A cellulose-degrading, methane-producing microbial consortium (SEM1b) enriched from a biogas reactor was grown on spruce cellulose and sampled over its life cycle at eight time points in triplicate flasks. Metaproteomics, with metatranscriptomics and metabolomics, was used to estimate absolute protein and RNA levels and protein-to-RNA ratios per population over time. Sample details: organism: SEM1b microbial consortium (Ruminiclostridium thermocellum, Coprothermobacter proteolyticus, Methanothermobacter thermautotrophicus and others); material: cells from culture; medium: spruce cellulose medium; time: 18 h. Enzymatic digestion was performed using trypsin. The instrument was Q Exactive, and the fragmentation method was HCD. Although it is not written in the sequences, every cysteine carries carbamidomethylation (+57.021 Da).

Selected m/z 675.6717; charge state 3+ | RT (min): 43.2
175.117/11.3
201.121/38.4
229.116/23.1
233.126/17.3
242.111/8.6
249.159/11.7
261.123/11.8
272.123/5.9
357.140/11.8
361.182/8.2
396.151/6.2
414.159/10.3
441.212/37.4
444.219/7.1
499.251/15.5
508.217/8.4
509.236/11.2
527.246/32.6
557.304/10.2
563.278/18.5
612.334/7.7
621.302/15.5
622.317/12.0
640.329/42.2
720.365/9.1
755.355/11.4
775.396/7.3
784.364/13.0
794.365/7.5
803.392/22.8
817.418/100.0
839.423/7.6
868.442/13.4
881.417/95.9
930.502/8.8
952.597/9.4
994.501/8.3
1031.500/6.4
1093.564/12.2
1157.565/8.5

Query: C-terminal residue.
Arginine, R.

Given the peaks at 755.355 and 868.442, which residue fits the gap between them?
Gap: 113.087 | Match: leucine or isoleucine (L/I) | Residue mass: 113.084

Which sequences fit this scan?
* VEPGSN(deam)GIIYLPYLM(ox)GER - 90%

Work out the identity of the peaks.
{"175.12": "y1", "361.18": "y3", "508.22": "y4", "621.30": "y5", "784.36": "y6", "881.42": "y7", "441.21": "y7++", "994.50": "y8", "1157.57": "y9", "229.12": "b2", "755.36": "b8", "868.44": "b9", "1031.50": "b10", "444.22": "y4-CH4SO", "557.30": "y5-CH4SO", "720.37": "y6-CH4SO", "817.42": "y7-CH4SO", "930.50": "y8-CH4SO", "1093.56": "y9-CH4SO", "201.12": "a2", "233.13": "internal PY-CO", "242.11": "internal PGS", "261.12": "internal PY", "357.14": "internal PGSN(deam)", "414.16": "internal PGSN(deam)G", "527.25": "internal PGSN(deam)GI"}

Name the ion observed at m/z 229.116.
What appears at m/z 229.116 is b2, namely the first 2 residues (VE), charge 1+.

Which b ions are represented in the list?
b2, b8, b9 and b10.